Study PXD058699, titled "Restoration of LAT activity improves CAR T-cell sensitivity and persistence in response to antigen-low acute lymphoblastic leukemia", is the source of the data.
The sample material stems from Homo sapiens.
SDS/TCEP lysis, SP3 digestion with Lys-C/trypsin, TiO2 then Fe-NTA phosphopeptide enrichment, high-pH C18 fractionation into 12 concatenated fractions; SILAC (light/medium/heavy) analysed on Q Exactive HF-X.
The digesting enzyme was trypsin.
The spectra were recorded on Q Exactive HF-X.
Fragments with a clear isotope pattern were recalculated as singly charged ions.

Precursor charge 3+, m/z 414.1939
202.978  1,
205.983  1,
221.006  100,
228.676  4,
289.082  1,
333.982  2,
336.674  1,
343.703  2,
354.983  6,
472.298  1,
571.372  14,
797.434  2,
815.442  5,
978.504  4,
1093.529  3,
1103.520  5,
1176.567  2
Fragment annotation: 228.676 (y3²⁺) | 571.372 (y4) | 343.703 (y5²⁺) | 815.442 (y6) | 978.504 (y7) | 1093.529 (y8) | 797.434 (y6-H2O)
Candidate sequences:
1) M[Oxidation]DYEDDR[Label:13C(6)]LR[Label:13C(6)] (0.99)
Modified residues: oxidation on M1, a heavy SILAC label on R7 and a heavy SILAC label on R9 | Formula: C37[13C]12H77N15O20S | Matched intensity: 22% | Bonds covered: 6 of 8 | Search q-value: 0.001 | Protein match: Matrin-3 (MATR3, P43243) | Protein's organism: Homo sapiens | Observed mass: 1239.560 Da